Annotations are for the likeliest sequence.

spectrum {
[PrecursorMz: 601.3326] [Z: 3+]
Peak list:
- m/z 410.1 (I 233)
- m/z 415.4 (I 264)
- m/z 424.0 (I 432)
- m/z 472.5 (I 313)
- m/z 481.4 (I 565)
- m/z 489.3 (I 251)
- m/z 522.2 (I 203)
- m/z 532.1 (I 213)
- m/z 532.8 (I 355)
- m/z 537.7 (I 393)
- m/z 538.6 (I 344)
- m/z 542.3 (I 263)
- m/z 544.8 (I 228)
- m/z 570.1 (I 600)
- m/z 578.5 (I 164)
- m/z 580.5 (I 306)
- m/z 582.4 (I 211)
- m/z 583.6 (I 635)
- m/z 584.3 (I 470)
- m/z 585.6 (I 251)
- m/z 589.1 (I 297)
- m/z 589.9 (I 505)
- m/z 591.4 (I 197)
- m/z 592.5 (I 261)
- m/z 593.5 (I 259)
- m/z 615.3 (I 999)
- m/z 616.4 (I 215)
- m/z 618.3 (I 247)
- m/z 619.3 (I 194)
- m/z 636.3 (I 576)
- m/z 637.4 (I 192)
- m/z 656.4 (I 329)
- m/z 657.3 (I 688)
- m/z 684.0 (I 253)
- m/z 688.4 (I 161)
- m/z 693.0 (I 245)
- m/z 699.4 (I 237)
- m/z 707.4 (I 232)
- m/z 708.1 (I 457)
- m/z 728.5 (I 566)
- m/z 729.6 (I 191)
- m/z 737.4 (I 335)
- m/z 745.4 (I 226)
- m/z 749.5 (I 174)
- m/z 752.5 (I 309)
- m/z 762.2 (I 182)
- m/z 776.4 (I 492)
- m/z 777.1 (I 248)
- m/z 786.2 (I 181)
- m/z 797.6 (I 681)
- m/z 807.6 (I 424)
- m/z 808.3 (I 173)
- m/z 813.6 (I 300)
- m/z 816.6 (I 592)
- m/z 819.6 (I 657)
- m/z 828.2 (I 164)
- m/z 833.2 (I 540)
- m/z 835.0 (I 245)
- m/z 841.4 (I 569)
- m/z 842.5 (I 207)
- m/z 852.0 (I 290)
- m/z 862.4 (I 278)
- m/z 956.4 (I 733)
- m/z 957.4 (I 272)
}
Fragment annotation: y5 = 615.3 | y6 +I = 728.5 | y7 +L = 841.4 | y8 +D = 956.4 | y13^2 = 762.2 | y14^2 +A = 797.6 | y15^2 +A = 833.2 | b5 = 522.2 | b6 +N = 636.3 | b8^2 +PL = 424.0 | b9^2 +D = 481.4 | b10^2 +L = 537.7 | b13^2 +IPE = 707.4 | b6-H2O = 618.3 | y5 iso1 = 616.4 | b6 iso1 = 637.4 | y6 iso1 = 729.6 | y7 iso1 = 842.5 | y8 iso1 = 957.4
Putative peptide: HAANKNPLDLIPELEK
Probability correct: 99%
Monoisotopic mass: 1800.9734 Da
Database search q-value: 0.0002
Taxon: Bemisia tabaci
Measured neutral mass: 1800.976 Da

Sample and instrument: Species sampled: Bemisia tabaci. Digestion was done with trypsin. Mass spectrometer used: LTQ Orbitrap Velos. Fragment tolerance: 0.5 m/z.